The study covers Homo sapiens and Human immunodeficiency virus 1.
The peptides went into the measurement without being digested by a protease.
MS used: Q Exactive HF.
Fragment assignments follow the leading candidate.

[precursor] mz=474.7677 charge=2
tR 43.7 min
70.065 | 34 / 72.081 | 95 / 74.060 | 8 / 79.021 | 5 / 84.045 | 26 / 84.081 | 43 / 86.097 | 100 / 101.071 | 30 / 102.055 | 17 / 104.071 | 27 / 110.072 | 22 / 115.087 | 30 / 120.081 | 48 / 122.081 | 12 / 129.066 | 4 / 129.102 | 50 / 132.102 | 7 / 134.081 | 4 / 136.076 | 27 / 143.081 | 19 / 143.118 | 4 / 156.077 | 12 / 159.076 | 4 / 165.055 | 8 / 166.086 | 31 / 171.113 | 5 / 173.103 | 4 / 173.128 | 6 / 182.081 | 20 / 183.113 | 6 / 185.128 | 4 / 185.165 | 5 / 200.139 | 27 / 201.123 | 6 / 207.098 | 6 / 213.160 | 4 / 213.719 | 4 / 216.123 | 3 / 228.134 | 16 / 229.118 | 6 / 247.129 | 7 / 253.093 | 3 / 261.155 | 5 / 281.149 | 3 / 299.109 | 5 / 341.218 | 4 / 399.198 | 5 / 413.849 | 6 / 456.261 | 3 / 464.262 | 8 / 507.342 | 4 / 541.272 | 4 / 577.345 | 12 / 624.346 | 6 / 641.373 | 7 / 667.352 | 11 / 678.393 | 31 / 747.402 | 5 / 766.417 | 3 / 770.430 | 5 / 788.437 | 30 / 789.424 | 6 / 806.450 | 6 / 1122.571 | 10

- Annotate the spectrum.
  74.06 -> imm T | 84.05 -> imm Q-NH3 | 86.10 -> imm L/I | 101.07 -> imm Q | 115.09 -> a2 | 120.08 -> imm F | 143.08 -> b2 | 166.09 -> y1 | 464.26 -> y4 | 577.35 -> y5 | 624.35 -> b6-NH3 | 641.37 -> b6 | 678.39 -> y6 | 766.42 -> b8-NH3 | 788.44 -> y7-H2O | 789.42 -> y7-NH3 | 806.45 -> y7

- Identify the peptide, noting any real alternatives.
  AAQTLRAAF
Confidence: 99%

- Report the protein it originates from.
  Programmed cell death protein 10 (PDCD10, Q9BUL8, Homo sapiens), residues 40 to 48.